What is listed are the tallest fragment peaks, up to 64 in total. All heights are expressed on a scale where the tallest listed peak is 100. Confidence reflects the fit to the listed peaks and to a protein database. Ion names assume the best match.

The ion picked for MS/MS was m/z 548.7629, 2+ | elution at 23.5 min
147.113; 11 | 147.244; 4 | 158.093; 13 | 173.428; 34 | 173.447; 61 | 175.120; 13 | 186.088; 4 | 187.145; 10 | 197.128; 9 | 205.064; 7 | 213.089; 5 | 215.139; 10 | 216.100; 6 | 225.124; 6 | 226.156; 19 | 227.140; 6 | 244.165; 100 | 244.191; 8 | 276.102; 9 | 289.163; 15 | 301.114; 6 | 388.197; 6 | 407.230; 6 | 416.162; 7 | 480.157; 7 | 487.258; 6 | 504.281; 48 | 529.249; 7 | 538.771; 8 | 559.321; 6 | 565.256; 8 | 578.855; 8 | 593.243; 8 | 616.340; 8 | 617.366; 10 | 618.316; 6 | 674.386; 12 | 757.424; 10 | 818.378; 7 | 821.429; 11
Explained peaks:
147.113  y_1
244.165  y_2
407.230  y_3
504.281  y_4
617.366  y_5
674.386  y_6
821.429  y_7
276.102  b_3
480.157  b_5
593.243  b_6
226.156  y_2-H2O
227.140  y_2-NH3
487.258  y_4-NH3
757.424  y_7-CH4SO
416.162  b_5-CH4SO
205.064  GM[Oxidation] internal
Candidates:
  AGM[Oxidation]M[Oxidation]GIPYPK | confident, 99%
Modified residues: oxidation on M3 and oxidation on M4 | Molecular formula: C48H77N11O14S2 | Theoretical neutral mass: 1095.5093 Da | Error: +1.8 ppm | Share of listed intensity explained: 51% | Cleavages seen: 7 of 9 | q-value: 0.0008 | Source protein: Butyryl-CoA dehydrogenase (bcd2, Q18AQ1) | Residues: 47-56 | Organism: Clostridioides difficile | Precursor neutral mass: 1095.511 Da | Order taken from the database: A1-M3

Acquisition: The specimen is from Clostridioides difficile 630. Sample conditions: strain: 630; material: cell lysate; extract: RNA-bait pull-down eluate (streptavidin beads). Cleavage enzyme: trypsin. The measurements used Orbitrap Fusion as the mass spectrometer and HCD for fragmentation.